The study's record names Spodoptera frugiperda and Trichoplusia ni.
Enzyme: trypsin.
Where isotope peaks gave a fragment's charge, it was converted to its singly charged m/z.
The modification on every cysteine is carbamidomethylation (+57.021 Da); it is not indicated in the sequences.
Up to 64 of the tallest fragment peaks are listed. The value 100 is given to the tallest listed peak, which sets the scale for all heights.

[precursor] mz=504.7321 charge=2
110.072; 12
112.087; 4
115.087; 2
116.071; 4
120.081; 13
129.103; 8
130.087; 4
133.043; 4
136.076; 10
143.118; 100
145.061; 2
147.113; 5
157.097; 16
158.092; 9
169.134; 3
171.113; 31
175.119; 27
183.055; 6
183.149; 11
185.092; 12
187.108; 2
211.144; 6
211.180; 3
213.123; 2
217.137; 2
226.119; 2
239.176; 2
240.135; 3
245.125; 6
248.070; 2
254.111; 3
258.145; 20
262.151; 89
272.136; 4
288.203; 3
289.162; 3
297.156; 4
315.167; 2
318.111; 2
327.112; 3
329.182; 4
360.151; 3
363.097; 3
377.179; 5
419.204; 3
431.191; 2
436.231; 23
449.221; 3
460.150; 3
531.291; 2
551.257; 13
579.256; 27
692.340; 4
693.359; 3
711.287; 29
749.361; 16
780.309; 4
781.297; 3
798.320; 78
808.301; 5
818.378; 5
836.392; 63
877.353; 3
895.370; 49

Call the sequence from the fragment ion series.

The precursor at m/z 504.7321 with charge 2+ has a neutral mass of 1007.450 Da.

y series, read from the C-terminus, beginning at water plus a proton (19.018):
y1 175.119: +156.101 = R
y2 289.162: +114.043 = N
y3 436.231: +147.069 = F
y4 551.257: +115.026 = D
y5 711.287: +160.030 = C(+57.02)
y6 798.320: +87.033 = S
y7 895.370: +97.050 = P
Step from the last y ion to MH+: 113.09 = L/I

For the matched peptide, LPSCDFNR, the calculated mass is 1007.449 Da. The steps do not tell L from I, so the letters chosen there are not shown by the ladders.

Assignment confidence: 0.99
Annotated peaks:
  798.320 y(6)
  895.370 y(7)
  711.287 y(5)
  175.119 y(1)
  436.231 y(3)
  551.257 y(4)
  120.081 immonium F
  183.149 a(2)
  158.092 y(1)-NH3
  211.144 b(2)
  272.136 y(2)-NH3
  133.043 immonium C(cam)
  780.309 y(6)-H2O
  112.087 immonium R-NH3
  363.097 int SCD
  460.150 int PSCD
  781.297 y(6)-NH3
  289.162 y(2)
  419.204 y(3)-NH3